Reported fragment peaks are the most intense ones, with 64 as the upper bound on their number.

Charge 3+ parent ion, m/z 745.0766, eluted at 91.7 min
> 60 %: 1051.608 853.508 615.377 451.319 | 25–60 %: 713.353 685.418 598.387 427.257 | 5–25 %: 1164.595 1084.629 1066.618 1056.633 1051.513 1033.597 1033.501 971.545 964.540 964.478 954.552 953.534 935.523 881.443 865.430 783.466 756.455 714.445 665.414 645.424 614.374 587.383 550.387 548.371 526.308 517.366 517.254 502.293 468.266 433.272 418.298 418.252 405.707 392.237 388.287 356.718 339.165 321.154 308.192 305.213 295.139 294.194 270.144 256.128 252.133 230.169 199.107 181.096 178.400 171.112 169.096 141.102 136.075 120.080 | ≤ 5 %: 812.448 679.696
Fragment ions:
* 120.080 = immonium F
* 141.102 = internal PA-28
* 169.096 = internal PA
* 171.112 = internal PT-28
* 181.096 = internal PT-18
* 199.107 = internal PT
* 252.133 = internal PAT-18
* 256.128 = internal PAS
* 270.144 = internal PAT
* 305.213 = cleaved tag
* 418.252 = y5-18^2
* 427.257 = y5^2
* 433.272 = b1
* 451.319 = y1
* 502.293 = b2-98
* 526.308 = y7^2
* 598.387 = y2
* 615.377 = b3-98
* 685.418 = y3
* 713.353 = b3
* 756.455 = y4
* 783.466 = b5-98
* 853.508 = y5
* 881.443 = b5
* 954.552 = y6
* 964.478 = b6-18
* 971.545 = b7-98
* 1033.597 = y7-18
* 1051.513 = b7-18
* 1051.608 = y7
* 1084.629 = b8-98
* 1164.595 = b8-18
Top candidate: [TMTpro]-QS[Phospho]LPATSIPTPASFK[TMTpro] (prob. 99%)
Formula: C86[13C]14H164N19[15N]4O31P
Matched intensity: 73%
Backbone bonds with an ion: 10 of 14
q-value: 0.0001
Protein: E3 SUMO-protein ligase RanBP2 (RANBP2, P49792)
Position in protein: 1508-1522

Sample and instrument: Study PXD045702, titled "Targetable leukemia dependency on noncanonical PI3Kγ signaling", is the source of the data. The sample under study is from Homo sapiens. Sample conditions: extract: phosphopeptide enrichment (Fe-NTA). For digestion, trypsin was used. Peptides were fragmented with HCD and the spectra were recorded on Orbitrap Fusion Lumos.